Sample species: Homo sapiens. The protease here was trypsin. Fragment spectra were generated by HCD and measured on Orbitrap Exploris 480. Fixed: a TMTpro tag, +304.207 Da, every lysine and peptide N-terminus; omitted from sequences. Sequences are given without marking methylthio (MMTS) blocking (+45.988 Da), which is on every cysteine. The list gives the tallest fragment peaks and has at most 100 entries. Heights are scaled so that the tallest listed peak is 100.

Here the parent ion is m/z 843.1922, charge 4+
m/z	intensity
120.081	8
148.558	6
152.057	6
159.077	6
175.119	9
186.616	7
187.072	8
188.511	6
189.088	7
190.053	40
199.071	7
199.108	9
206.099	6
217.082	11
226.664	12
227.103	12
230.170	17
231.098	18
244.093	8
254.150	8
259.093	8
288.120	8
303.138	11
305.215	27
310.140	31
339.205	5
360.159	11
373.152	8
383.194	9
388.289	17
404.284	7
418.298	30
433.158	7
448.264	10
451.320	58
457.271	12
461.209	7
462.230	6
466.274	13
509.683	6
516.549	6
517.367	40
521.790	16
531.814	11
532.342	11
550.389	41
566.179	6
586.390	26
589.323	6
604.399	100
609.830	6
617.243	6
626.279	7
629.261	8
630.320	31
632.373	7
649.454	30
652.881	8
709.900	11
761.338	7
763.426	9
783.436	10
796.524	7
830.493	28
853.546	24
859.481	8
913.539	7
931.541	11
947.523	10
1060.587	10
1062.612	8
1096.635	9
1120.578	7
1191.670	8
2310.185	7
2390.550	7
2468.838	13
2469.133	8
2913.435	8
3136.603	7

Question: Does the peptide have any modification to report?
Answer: No, nothing to report.

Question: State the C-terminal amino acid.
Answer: Arginine (R)

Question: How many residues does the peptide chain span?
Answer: The peptide has 25 residues.

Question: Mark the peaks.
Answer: y1 +R at 175.119, y4 +TGE at 462.230, y6 +PA at 630.320, y7 +K at 1062.612, y7^2 at 531.814, y8 +E at 1191.670, y9^2 +L at 652.881, y10^2 +N at 709.900, y11^2 +F at 783.436, y14^2 +SLQ at 947.523, y18 at 2310.185, b1 +L at 418.298, b2 +V at 517.367, b3 +S at 604.399, b5 +PE at 830.493, b6 +T at 931.541, b7 +E at 1060.587, b3-H2O at 586.390, b6-H2O at 913.539, int EAS at 288.120, int SEES at 433.158, F immonium at 120.081, whole tag at 305.215

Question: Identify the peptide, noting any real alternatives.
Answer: LVSPETEASEESLQFNLEKPATGER [very high, 99%]

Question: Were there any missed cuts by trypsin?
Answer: Zero.

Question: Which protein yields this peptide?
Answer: TP53-binding protein 1 (TP53BP1, Q12888), residues 991 to 1015.